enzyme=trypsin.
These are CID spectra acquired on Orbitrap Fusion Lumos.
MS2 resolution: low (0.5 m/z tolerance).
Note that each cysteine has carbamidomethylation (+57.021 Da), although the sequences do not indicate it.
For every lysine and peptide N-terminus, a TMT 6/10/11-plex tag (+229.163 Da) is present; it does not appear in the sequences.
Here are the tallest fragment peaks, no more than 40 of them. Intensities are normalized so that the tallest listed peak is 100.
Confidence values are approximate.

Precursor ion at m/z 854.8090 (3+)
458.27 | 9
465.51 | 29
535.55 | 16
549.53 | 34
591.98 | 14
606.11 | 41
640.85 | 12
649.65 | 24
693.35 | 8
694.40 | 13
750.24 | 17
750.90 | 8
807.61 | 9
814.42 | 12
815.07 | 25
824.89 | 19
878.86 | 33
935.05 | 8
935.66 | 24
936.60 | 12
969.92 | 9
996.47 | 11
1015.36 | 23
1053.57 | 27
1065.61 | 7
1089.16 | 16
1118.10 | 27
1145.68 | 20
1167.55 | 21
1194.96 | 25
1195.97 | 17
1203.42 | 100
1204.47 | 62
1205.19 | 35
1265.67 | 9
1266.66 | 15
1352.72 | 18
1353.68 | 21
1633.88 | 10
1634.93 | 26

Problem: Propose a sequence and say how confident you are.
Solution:
1. VENKPALSSNEQLCFLVR | 0.99

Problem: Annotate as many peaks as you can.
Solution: 606.11 = b7++, 549.53 = b6++, 878.86 = b12++, 465.51 = b4++, 1053.57 = y16++, 1194.96 = b17++, 649.65 = b8++, 935.66 = y7, 1015.36 = b14++, 1352.72 = y11, 750.24 = b10++, 694.40 = y5, 814.42 = b11++, 936.60 = y7 isotope, 996.47 = y15++, 1633.88 = y14, 1265.67 = y10, 458.27 = b2, 807.61 = y6, 935.05 = b13++, 693.35 = b9++

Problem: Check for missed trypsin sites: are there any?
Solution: No missed sites.

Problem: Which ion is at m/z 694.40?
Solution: Assignment for m/z 694.40: y5, i.e. the last 5 residues (CFLVR), charge 1+.

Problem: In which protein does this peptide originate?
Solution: Vacuolar protein sorting-associated protein 33B (VPS33B, Q9H267), residues 69 to 86.